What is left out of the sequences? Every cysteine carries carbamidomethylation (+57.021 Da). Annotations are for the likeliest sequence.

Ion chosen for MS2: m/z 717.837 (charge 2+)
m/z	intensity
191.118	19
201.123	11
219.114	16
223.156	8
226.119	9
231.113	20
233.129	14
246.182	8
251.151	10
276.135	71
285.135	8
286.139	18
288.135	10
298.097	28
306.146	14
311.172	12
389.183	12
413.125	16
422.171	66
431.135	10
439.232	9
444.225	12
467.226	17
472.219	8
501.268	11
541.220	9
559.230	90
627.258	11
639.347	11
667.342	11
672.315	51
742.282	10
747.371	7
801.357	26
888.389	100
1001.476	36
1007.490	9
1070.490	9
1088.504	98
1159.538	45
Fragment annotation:
422.171 → y3 +CDK
559.230 → y4 +H
672.315 → y5 +L
801.357 → y6 +E
888.389 → y7 +S
1001.476 → y8 +L
1088.504 → y9 +S
1159.538 → y10 +A
276.135 → b3 +GAF
541.220 → y4-H2O
1070.490 → y9-H2O
191.118 → int. AF-CO
201.123 → int. SL
219.114 → int. AF
223.156 → int. LH-CO
251.151 → int. LH
288.135 → int. FAS-H2O
298.097 → int. HC
306.146 → int. FAS
413.125 → int. HCD
467.226 → int. SELH
Likeliest peptide: GAFASLSELHCDK (prob. 0.99)
Share of listed intensity explained: 78%; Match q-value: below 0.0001; Precursor neutral mass: 1433.659 Da

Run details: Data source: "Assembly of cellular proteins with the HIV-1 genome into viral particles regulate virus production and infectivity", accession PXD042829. Taxon: Homo sapiens. Conditions of this sample: strain: SupT1; material: whole-cell lysate; dataset: whole-cell proteome. The digestion used trypsin. Tandem mass spectra were obtained on Q Exactive. These are deconvoluted peaks, so an ion of higher charge, the precursor included, can appear at its 1+ m/z.